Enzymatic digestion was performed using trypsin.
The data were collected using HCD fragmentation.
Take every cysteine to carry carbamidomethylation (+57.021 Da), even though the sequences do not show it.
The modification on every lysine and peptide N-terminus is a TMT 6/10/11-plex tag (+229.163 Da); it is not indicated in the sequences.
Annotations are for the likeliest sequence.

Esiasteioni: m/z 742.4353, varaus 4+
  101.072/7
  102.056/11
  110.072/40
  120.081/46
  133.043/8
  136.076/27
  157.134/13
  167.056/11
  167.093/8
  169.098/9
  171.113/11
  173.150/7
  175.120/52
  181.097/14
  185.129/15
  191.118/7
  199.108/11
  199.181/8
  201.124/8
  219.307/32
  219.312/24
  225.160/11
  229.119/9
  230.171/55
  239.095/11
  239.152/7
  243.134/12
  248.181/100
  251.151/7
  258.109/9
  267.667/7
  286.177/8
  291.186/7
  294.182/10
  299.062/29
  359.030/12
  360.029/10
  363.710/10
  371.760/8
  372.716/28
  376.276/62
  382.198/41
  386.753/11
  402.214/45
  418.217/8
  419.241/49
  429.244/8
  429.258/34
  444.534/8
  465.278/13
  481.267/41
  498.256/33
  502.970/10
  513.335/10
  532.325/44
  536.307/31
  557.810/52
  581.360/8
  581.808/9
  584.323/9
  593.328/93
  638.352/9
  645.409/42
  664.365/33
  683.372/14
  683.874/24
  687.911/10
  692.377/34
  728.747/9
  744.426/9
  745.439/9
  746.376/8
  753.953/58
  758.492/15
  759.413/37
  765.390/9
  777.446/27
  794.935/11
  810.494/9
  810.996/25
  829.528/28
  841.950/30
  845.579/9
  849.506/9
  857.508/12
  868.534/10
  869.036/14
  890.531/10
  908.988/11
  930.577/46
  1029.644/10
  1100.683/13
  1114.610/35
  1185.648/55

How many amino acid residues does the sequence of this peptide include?
Number of residues: 26.

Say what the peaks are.
175.120	y1
419.241	y3
532.325	y4
645.409	y5
758.492	y6
829.528	y7
930.577	y8
1029.644	y9
1100.683	y10
581.360	b3
291.186	b3(2+)
744.426	b4
372.716	b4(2+)
857.508	b5
429.258	b5(2+)
1114.610	b8
557.810	b8(2+)
1185.648	b9
593.328	b9(2+)
692.377	b11(2+)
841.950	b14(2+)
402.214	y3-NH3
363.710	b4-H2O(2+)
584.323	b9-H2O(2+)
683.372	b11-H2O(2+)
157.134	internal LA-CO
169.098	internal AP
171.113	internal AV
181.097	internal PT-H2O
185.129	internal LA
199.108	internal PT
201.124	internal VT
229.119	internal DL
258.109	internal AGE
286.177	internal TLA
498.256	internal PTLAD
102.056	imm. E
110.072	imm. H
120.081	imm. F
136.076	imm. Y
230.171	tag ion

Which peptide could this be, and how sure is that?
LHTYLAGEAPTLADLAAVTALLLPFR
P(correct): 90%
Alternative assignments: nothing close

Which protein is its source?
Valine--tRNA ligase (VARS1, P26640), residues 148 to 173.

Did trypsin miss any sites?
Missed cleavages: none.

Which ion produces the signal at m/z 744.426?
The signal at m/z 744.426 is annotated b4: the first 4 residues (LHTY), charge 1+.